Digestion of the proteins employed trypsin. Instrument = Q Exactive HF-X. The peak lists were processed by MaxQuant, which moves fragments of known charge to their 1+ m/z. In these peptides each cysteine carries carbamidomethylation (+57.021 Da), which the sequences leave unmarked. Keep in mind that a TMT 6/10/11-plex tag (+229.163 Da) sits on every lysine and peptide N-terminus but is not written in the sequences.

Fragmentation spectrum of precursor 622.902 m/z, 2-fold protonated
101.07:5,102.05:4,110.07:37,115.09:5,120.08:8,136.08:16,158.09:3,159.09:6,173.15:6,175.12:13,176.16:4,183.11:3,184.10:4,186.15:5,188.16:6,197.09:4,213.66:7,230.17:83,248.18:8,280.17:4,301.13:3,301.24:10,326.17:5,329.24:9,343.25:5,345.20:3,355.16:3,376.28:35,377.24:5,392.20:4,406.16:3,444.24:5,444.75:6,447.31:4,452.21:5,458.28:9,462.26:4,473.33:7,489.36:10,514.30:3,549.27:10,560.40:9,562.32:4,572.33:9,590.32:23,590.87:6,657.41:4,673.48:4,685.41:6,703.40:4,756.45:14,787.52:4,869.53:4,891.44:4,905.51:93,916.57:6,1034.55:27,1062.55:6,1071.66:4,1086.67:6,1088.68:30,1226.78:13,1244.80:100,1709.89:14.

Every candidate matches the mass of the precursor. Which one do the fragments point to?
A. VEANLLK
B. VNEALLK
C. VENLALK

C: VENLALK.

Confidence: 0.95
Fragment matches: {"immonium E": 102.05, "cleaved tag": 230.17, "a1": 301.24, "b1": 329.24, "y1": 376.28, "b2": 458.28, "y2": 489.36, "y3": 560.40, "b3": 572.33, "a4": 657.41, "y4": 673.48, "b4": 685.41, "b5": 756.45, "y5": 787.52, "b6": 869.53, "y6": 916.57, "precursor": 1244.80}